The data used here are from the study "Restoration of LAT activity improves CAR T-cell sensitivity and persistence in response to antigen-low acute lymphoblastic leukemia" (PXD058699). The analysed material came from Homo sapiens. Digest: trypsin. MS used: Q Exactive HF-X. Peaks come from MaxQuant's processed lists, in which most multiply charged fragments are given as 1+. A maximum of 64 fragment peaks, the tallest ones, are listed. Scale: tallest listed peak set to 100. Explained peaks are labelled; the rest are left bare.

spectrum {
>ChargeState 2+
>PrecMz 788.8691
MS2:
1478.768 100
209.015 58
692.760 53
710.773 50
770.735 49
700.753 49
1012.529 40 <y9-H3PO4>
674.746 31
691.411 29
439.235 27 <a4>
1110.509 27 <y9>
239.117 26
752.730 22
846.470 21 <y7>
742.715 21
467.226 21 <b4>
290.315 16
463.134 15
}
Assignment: AFTFPS(ph)EVPS(ph)K(+4)AK(+4) (45%) or something else (55%)